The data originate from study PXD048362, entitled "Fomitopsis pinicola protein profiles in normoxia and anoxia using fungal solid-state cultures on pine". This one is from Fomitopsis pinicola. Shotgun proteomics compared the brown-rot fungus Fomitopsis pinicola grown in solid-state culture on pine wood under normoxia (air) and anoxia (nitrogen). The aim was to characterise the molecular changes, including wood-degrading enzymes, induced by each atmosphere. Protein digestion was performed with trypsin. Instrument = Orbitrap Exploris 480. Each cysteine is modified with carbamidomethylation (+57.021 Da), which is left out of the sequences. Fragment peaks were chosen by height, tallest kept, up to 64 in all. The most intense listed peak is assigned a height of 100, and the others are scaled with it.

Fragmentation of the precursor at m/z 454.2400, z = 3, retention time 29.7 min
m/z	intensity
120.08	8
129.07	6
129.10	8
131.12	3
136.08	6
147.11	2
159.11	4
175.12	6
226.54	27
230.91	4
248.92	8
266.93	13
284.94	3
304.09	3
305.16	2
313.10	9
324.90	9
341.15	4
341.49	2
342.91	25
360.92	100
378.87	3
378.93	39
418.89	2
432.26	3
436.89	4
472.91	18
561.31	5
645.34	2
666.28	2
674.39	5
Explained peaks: {"y1": 175.12, "y4": 432.26, "y5": 561.31, "y6": 674.39, "y12^2": 645.34, "b2": 129.07, "b4-H2O": 341.15}
Top hit: AGETAEKLESLGR (90%)
Calculated monoisotopic mass: 1359.6994 Da; Mass error: -0.9 ppm; Protein: Uncharacterized protein (FOMPIDRAFT_1027415, S8G4S6); Measured neutral mass: 1359.698 Da